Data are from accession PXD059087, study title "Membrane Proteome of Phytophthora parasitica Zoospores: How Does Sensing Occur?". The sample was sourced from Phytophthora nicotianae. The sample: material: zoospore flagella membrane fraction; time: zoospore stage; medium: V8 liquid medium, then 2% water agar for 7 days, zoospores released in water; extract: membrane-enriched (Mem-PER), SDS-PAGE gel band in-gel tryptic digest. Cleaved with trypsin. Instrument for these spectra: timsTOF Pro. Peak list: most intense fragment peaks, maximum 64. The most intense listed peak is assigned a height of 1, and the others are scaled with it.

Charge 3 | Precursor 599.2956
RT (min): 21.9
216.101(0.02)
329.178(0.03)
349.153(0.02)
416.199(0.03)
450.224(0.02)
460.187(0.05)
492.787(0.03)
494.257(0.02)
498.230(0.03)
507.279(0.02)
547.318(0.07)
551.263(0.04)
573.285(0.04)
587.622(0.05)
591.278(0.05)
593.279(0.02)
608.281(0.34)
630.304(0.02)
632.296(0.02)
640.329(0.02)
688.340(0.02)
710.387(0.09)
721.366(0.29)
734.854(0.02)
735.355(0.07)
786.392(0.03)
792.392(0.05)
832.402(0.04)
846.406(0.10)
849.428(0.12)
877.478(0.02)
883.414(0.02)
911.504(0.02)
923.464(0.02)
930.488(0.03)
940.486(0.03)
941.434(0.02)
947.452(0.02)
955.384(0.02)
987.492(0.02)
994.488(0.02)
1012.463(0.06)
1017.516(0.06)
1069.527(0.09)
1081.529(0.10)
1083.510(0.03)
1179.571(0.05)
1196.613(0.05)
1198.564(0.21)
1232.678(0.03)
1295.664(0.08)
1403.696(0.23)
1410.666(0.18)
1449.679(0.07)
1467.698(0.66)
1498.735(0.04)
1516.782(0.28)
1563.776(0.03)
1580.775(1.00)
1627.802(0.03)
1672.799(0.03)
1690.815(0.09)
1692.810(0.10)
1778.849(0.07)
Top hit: SQLGDTLSM(ox)HYTGTLR, 99%
Modified residues: oxidation on M9; Theoretical neutral mass: 1794.8570 Da; Matched intensity: 56%; Observed mass: 1794.865 Da; Order taken from the database: S1-Q2, T6-L7, M9-H10, T12-R16
Interpreted peaks:
1580.78: y14
1467.70: y13
1516.78: y14-CH4SO
1403.70: y13-CH4SO
1410.67: y12
1081.53: y9
846.41: y15-NH3^2
710.39: y6
1690.82: y15-H2O
1295.66: y11
1449.68: y13-H2O
547.32: y5
1017.52: y9-CH4SO
329.18: b3
930.49: y8-CH4SO
1563.78: y14-NH3
593.28: parent-H2O^3
994.49: y8
216.10: b2
Further peaks fit a co-eluting peptide: EGYQLGGFDGR [z=2] - y5 551.26, b5 591.28, y6 608.28, y7 721.37, y8 849.43